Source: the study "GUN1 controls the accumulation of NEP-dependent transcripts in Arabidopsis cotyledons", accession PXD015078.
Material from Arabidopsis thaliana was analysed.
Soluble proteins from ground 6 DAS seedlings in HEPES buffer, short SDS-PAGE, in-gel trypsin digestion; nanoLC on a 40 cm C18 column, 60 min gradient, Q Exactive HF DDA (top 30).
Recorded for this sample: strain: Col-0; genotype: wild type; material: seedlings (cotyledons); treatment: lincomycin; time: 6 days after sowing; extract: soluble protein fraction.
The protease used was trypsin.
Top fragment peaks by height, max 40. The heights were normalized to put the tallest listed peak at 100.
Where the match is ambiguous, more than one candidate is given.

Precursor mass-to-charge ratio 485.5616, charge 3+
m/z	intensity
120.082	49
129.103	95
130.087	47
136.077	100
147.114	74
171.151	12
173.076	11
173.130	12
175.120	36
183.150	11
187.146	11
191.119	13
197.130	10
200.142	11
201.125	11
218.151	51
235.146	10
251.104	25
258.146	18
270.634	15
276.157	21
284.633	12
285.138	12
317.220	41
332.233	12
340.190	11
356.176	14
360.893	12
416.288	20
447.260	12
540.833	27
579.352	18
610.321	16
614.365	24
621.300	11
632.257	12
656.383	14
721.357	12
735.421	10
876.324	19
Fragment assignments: 147.114: y1; 218.151: y2; 317.220: y3; 416.288: y4; 579.352: y5; 356.176: b3; 632.257: b5; 876.324: b7; 129.103: y1-H2O; 130.087: y1-NH3; 200.142: y2-H2O; 201.125: y2-NH3; 191.119: a2; 285.138: FH internal; 120.082: imm. F; 136.077: imm. Y
Candidate: AFHEM(+15.99)EDYVVAK
Chance of being right: 99%
Mods: oxidation on M5
Chemical formula: C65H95N15O21S
Share of listed intensity explained: 62%
Measured neutral mass: 1453.663 Da
Order taken from the database: A1-H3, E4-M5, E6-D7